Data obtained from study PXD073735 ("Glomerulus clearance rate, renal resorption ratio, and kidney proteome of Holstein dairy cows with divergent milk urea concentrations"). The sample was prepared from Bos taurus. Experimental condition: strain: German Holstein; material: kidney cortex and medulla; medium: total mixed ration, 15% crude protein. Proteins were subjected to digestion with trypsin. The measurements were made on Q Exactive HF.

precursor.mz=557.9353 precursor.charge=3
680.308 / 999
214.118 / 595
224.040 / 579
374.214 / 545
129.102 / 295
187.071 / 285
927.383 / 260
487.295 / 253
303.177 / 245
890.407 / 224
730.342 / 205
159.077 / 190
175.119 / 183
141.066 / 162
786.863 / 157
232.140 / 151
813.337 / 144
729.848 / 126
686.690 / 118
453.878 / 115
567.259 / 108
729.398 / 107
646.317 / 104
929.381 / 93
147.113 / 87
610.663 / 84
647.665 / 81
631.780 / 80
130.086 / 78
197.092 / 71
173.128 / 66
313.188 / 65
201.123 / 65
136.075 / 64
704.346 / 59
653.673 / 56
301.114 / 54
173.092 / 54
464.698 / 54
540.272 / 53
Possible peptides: {"VNVPEESRN[Deamidated]GETSPR": "95%"}
Theoretical neutral mass: 1670.7860 Da; Error: -1.1 ppm; Bond coverage: 7 of 14; Source protein: Adducin 3 (ADD3, A0A3Q1NDE1); Organism: Bos taurus; Neutral mass: 1670.784 Da; Residues whose order the peaks leave open: E6-N9, G10-P14
Peak identities: 175.12 = y(1), 197.09 = b(2)-17, 214.12 = b(2), 313.19 = b(3), 453.88 = y(12)^3, 567.26 = y(10)^2, 631.78 = y(11)^2, 646.32 = y(6), 680.31 = y(12)^2, 729.85 = y(13)^2, 786.86 = y(14)^2